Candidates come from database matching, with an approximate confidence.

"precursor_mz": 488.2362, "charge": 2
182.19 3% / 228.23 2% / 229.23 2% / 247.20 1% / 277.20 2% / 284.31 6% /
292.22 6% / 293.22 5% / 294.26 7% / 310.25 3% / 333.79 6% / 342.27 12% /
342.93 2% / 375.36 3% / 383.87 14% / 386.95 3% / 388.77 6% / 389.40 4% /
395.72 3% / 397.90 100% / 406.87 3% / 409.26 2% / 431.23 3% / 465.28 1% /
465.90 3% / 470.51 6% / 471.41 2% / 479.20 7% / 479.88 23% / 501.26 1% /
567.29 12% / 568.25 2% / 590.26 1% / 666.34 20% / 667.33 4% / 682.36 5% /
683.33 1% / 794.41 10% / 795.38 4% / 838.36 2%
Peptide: HRTGDVQY
Chance of being right: 0.99
Mods: none | Elemental formula: C41H62N14O14 | Precursor mass error: +0.9 ppm | Intensity explained: 59% | Backbone bonds with an ion: 4 of 7 | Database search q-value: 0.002 | Species: Homo sapiens | Observed mass: 974.458 Da | Termini: one end was not made by the enzyme | Residues whose order the peaks leave open: H1-R2, T3-D5
Ion assignments: [(397.90, "b7++"), (666.34, "b6"), (567.29, "b5"), (794.41, "b7"), (294.26, "b2"), (292.22, "y2-H2O"), (682.36, "y6"), (795.38, "b7 isotope"), (667.33, "b6 isotope"), (310.25, "y2"), (182.19, "y1"), (409.26, "y3"), (568.25, "b5 isotope"), (277.20, "b2-NH3"), (683.33, "y6 isotope")]

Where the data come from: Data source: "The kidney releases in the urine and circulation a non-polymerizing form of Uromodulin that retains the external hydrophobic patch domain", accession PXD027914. Sample: Homo sapiens. Recorded for this sample: method: Orbitrap Fusion Lumos, chymotrypsin digest, CID. Digest: chymotrypsin. For these spectra the fragmentation method was CID. Fragment m/z values are accurate only to about 0.5.